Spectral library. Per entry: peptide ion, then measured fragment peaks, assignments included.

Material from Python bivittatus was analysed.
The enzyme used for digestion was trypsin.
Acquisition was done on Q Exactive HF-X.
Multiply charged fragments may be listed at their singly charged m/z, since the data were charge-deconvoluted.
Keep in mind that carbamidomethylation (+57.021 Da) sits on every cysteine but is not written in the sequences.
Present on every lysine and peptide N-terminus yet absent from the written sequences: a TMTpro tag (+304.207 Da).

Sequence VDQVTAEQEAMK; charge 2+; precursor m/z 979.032
230.17 (188)  305.21 (116) [whole tag]  376.29 (77) [a1]  388.29 (33)
404.28 (188) [b1]  420.24 (45)  451.32 (262) [y1]  508.34 (49)
519.31 (279) [b2]  582.36 (132) [y2]  647.37 (195) [b3]  653.40 (144) [y3]
718.44 (52) [a4]  746.44 (196) [b4]  782.44 (84) [y4]  829.47 (35) [b5-H2O]
847.48 (102) [b5]  900.51 (33) [b6-H2O]  910.50 (98) [y5]  918.52 (90) [b6]
1039.54 (93) [y6]  1047.56 (141) [b7]  1110.58 (88) [y7]  1175.62 (77) [b8]
1211.63 (148) [y8]  1304.67 (114) [b9]  1310.69 (47) [y9]  1375.70 (95) [b10]
1421.73 (32) [y10-NH3]  1438.75 (80) [y10]  1506.74 (54) [b11]  1553.78 (74) [y11]
1652.85 (37)  1727.90 (58)  1783.92 (114)  1795.93 (51)
1800.94 (652)  1939.04 (122)  1956.93 (46)  1957.06 (999) [prec]
Confidence: almost certain

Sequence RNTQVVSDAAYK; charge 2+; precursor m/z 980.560
230.17 (30)  233.18 (11)  305.21 (21) [whole tag]  451.32 (50) [y1]
461.32 (13) [b1]  614.38 (30) [y2]  685.42 (13) [y3]  756.46 (67) [y4]
958.51 (21) [y6]  959.05 (14)  972.05 (27) [prec-NH3 2+]  1002.60 (11) [b6]
1187.64 (14) [b8-NH3]  1204.66 (183) [b8]  1275.70 (17) [b9]  1318.74 (11) [a10]
1346.73 (33) [b10]  1481.80 (20) [y11-H2O]  1510.80 (33)  1527.81 (23)
1656.91 (12)  1728.94 (21)  1731.95 (22)  1782.95 (35)
1786.97 (59)  1799.98 (237)  1803.99 (360)  1828.97 (22)
1832.98 (11)  1944.09 (94)  1961.11 (999)
Confidence: almost certain

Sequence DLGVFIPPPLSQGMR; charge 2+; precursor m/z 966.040
110.07 (72)  120.08 (52) [immonium F]  136.08 (41)  175.12 (84) [y1]
230.17 (134)  233.18 (40)  305.21 (85) [whole tag]  323.23 (89)
388.29 (34)  405.25 (24)  418.30 (34)  420.24 (237) [b1]
434.26 (27)  451.32 (136)  533.33 (86) [b2]  547.34 (25)
580.36 (32)  590.35 (150) [b3]  661.42 (73) [a4]  689.42 (247) [b4]
788.41 (36) [y7]  808.49 (55) [a5]  826.41 (26)  836.48 (472) [b5]
885.46 (98) [y8]  921.57 (54) [a6]  922.48 (36)  949.57 (336) [b6]
982.51 (999) [y9]  1095.60 (128) [y10]  1242.67 (210) [y11]  1341.74 (47) [y12]
1398.76 (129) [y13]  1511.84 (265) [y14]  1701.91 (40)  1757.93 (75)
1770.94 (157)  1774.95 (736)  1852.91 (34)  1931.07 (644) [prec]
Confidence: almost certain